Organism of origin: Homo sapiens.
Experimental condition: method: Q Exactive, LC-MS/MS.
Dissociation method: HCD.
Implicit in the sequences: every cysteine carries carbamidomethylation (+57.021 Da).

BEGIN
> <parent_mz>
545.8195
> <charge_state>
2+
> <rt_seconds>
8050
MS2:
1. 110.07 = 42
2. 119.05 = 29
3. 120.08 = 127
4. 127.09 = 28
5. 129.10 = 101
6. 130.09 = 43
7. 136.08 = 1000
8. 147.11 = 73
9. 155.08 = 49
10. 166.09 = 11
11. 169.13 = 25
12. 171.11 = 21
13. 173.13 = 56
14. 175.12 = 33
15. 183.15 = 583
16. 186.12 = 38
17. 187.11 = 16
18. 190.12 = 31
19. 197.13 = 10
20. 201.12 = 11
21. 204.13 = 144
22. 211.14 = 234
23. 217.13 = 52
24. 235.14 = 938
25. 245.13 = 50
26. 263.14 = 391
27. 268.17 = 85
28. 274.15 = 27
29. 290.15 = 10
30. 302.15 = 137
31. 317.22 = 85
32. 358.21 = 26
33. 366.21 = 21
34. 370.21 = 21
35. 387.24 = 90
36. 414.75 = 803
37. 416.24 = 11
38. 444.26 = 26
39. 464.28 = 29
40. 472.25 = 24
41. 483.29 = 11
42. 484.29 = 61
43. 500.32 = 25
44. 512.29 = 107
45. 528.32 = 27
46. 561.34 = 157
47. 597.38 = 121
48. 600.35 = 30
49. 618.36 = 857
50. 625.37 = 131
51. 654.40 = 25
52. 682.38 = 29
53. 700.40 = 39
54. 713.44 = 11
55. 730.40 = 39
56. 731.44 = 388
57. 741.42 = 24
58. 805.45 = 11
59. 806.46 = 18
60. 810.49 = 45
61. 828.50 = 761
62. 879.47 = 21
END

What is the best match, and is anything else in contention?
YVPLGPFLGK
Confidence: high, 99%

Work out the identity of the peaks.
120.08 -> immonium F; 127.09 -> internal GP-CO; 129.10 -> y(1)-H2O+; 130.09 -> y(1)-NH3+; 136.08 -> immonium Y; 147.11 -> y(1)+; 155.08 -> internal GP; 169.13 -> internal VP-CO; 171.11 -> internal LG; 183.15 -> internal PL-CO; 186.12 -> y(2)-H2O+; 187.11 -> y(2)-NH3+; 197.13 -> internal VP; 204.13 -> y(2)+; 211.14 -> internal PL; 235.14 -> a(2)+; 245.13 -> b(2)-H2O+; 263.14 -> b(2)+; 268.17 -> internal PLG; 302.15 -> internal GPF; 317.22 -> y(3)+; 358.21 -> internal PFL; 414.75 -> y(8)++; 464.28 -> y(4)+; 512.29 -> b(5)-H2O+; 561.34 -> y(5)+; 618.36 -> y(6)+; 625.37 -> internal PLGPFL; 731.44 -> y(7)+; 828.50 -> y(8)+